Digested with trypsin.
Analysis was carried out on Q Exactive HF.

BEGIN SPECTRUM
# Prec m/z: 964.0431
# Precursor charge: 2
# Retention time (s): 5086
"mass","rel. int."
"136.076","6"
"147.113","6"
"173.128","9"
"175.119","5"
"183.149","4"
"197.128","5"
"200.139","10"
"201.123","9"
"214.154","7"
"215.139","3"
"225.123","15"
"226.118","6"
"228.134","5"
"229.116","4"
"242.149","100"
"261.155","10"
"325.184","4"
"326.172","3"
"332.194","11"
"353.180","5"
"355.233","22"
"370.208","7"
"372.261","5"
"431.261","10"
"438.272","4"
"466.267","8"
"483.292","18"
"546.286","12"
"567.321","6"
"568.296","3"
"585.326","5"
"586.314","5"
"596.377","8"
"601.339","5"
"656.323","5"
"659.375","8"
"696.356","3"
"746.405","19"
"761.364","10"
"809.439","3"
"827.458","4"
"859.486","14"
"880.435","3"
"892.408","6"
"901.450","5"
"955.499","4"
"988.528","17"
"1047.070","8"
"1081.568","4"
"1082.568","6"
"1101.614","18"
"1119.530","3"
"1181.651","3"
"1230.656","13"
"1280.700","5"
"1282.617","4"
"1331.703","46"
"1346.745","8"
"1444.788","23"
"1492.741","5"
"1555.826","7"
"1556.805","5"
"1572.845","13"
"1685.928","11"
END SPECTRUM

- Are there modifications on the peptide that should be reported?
  Modifications to report: none.

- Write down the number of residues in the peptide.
  A total of 17 residues.

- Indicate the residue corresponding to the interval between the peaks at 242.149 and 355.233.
  With a residue mass of 113.084, leucine or isoleucine (L/I) matches the gap of 113.084.

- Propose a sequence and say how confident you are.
  1. LQIQITELELSLDVANK 0.99

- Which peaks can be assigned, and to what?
  147.113 (y1), 261.155 (y2), 332.194 (y3), 431.261 (y4), 546.286 (y5), 659.375 (y6), 746.405 (y7), 859.486 (y8), 988.528 (y9), 1101.614 (y10), 1230.656 (y11), 1331.703 (y12), 1444.788 (y13), 1572.845 (y14), 1685.928 (y15), 242.149 (b2), 355.233 (b3), 483.292 (b4), 596.377 (b5), 1555.826 (y14-NH3), 225.123 (b2-NH3), 466.267 (b4-NH3), 809.439 (b7-NH3), 214.154 (a2), 173.128 (internal-LS-CO), 197.128 (internal-IT-H2O), 201.123 (internal-LS), 215.139 (internal-IT), 229.116 (internal-LD), 370.208 (internal-QIQ)

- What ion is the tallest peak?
  It is b2 at m/z 242.149: the first 2 residues (LQ), charge 1+.

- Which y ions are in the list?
  y1, y2, y3, y4, y5, y6, y7, y8, y9, y10, y11, y12, y13, y14 and y15.

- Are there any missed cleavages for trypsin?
  None were missed.

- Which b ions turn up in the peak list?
  b2, b3, b4 and b5.